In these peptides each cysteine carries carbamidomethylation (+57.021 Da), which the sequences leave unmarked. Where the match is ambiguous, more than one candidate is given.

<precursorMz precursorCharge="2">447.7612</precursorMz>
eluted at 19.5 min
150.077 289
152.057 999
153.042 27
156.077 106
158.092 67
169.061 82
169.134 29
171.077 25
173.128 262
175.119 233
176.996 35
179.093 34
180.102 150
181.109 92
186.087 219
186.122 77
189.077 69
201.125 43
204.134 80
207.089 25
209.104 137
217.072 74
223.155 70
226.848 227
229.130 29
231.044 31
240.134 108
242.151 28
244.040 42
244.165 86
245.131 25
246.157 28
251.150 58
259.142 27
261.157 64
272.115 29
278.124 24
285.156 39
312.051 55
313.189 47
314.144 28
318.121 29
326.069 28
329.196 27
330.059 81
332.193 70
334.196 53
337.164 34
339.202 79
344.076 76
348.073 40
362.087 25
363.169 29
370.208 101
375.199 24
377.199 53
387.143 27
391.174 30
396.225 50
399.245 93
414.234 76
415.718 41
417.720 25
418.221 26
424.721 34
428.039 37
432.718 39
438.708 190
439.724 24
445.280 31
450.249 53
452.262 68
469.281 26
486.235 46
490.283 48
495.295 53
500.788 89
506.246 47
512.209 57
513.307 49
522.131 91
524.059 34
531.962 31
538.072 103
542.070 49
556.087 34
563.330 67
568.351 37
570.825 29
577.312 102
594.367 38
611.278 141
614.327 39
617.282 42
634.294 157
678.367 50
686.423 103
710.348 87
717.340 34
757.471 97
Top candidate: HAGAIIAGGK (0.90)
Calculated monoisotopic mass: 893.5083 Da | Precursor mass error: -0.5 ppm | Bond coverage: 7 of 9 | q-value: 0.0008 | Protein match: Succinate--CoA ligase [ADP-forming] subunit alpha (sucD, P0AGF1) | Protein's organism: Escherichia coli | Order taken from the database: G3-A4, G9-K10
Peaks accounted for:
181.109  a2
204.134  y2
209.104  b2
261.157  y3
332.193  y4
337.164  b4
445.280  y5
450.249  b5
563.330  b6
686.423  y8
757.471  y9

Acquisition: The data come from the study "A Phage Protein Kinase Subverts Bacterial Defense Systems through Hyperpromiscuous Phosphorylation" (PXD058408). The sample was obtained from Escherichia coli. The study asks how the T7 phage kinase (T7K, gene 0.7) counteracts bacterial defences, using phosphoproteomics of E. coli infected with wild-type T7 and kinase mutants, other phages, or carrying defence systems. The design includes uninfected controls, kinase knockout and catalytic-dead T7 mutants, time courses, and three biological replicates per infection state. The sample was digested using trypsin. Acquired with HCD fragmentation.